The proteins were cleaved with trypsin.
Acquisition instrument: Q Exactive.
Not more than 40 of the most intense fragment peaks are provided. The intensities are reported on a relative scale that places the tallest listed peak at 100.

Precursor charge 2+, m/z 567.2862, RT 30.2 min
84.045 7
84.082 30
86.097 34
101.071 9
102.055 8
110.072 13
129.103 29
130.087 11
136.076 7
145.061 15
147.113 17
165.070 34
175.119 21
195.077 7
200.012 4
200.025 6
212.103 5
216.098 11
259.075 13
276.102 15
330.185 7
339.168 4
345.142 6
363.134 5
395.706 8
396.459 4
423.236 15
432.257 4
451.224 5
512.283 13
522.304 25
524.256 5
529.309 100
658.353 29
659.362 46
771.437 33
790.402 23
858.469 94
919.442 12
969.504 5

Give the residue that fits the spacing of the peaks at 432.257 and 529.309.
They sit 97.052 apart, and that matches proline (P) (residue mass 97.053).

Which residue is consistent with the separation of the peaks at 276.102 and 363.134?
Subtraction gives 87.032, which matches the residue mass of serine (S) (87.032).

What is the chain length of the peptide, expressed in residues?
Number of residues: 10.

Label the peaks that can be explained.
- 84.045: immonium E-H2O
- 86.097: immonium L/I
- 101.071: immonium Q
- 102.055: immonium E
- 175.119: y1
- 212.103: b2-CH4SO
- 259.075: b2-NH3
- 276.102: b2
- 363.134: b3
- 432.257: y4
- 512.283: y5-NH3
- 529.309: y5
- 658.353: y6
- 771.437: y7
- 858.469: y8
- 969.504: y9-NH3

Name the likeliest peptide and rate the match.
M(+15.99)QSIEPSGIR
Reliability: almost certain, 99%
Apparently also in the isolation window: SGAEMHVFTR, charge 2, m/z 567.77; its peaks: b2 145.061, b3 216.098, b4 345.142, y3 423.236, y4 522.304, y5 659.362, y6 790.402, y7 919.442